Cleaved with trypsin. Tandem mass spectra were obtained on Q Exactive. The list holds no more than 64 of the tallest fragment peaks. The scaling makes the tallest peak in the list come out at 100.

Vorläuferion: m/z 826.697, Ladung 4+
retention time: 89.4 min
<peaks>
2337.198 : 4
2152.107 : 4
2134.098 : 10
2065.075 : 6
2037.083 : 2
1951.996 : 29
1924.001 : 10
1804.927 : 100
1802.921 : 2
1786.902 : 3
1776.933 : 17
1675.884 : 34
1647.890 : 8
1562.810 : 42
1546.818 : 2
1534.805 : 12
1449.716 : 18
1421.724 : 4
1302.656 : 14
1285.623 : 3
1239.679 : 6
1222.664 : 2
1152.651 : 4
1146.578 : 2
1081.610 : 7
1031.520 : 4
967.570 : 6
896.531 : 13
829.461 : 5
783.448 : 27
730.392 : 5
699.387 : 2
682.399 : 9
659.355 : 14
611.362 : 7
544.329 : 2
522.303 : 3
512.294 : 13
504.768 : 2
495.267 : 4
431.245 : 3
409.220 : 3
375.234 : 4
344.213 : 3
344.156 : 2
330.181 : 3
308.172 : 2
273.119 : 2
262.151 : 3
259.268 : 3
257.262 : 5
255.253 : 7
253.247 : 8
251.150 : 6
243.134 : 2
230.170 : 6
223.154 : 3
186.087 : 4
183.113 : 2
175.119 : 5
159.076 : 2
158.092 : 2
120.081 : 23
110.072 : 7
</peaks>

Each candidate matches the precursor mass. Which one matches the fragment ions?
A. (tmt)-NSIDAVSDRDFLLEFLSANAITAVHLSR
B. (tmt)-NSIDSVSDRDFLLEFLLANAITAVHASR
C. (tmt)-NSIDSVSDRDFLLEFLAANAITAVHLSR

A, namely (tmt)-NSIDAVSDRDFLLEFLSANAITAVHLSR.

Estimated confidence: almost certain, 99%
Peak assignments: 110.072 (immonium H) | 120.081 (immonium F) | 158.092 (y1-NH3) | 159.076 (internal SA) | 175.119 (y1) | 186.087 (internal AN) | 223.154 (internal HL-CO) | 230.170 (intact tag) | 243.134 (internal LE) | 251.150 (internal HL) | 262.151 (y2) | 273.119 (internal SAN) | 308.172 (internal AVH) | 344.156 (internal SANA) | 344.213 (b1) | 375.234 (y3) | 409.220 (internal TAVH) | 431.245 (b2) | 495.267 (y4-NH3) | 512.294 (y4) | 544.329 (b3) | 611.362 (y5) | 659.355 (b4) | 682.399 (y6) | 730.392 (b5) | 783.448 (y7) | 829.461 (b6) | 896.531 (y8) | 967.570 (y9) | 1031.520 (b8) | 1081.610 (y10) | 1152.651 (y11) | 1222.664 (y12-NH3) | 1239.679 (y12) | 1285.623 (b10-NH3) | 1302.656 (b10) | 1421.724 (a11) | 1449.716 (b11) | 1534.805 (a12) | 1562.810 (b12) | 1647.890 (a13) | 1675.884 (b13) | 1776.933 (a14) | 1786.902 (b14-H2O) | 1804.927 (b14) | 1924.001 (a15) | 1951.996 (b15) | 2037.083 (a16) | 2065.075 (b16) | 2134.098 (b17-H2O) | 2152.107 (b17) | 2337.198 (b19)